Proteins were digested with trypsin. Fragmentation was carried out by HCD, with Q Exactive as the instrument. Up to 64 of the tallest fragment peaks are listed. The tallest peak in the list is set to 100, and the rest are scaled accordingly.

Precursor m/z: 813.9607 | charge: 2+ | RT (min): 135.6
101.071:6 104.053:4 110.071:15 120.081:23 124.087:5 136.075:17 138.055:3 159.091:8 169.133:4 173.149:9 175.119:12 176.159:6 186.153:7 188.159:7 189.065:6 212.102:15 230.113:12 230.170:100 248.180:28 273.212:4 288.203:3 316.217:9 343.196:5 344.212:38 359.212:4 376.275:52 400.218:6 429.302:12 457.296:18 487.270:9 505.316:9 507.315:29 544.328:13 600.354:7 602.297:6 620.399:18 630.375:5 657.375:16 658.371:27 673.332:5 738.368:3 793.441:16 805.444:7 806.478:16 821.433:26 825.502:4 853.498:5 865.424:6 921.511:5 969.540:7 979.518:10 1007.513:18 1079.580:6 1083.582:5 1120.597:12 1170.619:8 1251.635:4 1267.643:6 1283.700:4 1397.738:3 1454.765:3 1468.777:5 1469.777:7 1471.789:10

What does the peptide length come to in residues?
The peptide is 9 residues long.

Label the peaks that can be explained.
104.053: immonium M, 136.075: immonium Y, 159.091: immonium W, 230.170: cleaved tag, 316.217: a1, 344.212: b1, 376.275: y1, 429.302: a2, 457.296: b2, 507.315: y2, 544.328: b3, 620.399: y3, 630.375: a4, 658.371: b4, 793.441: a5, 805.444: precursor-NH3²⁺, 806.478: y4, 821.433: b5, 969.540: y5, 979.518: a6, 1007.513: b6, 1083.582: y6, 1120.597: b7, 1170.619: y7, 1251.635: b8, 1283.700: y8

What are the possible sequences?
  [TMT6plex]-NLSNYWLMK[TMT6plex] (prob. 90%)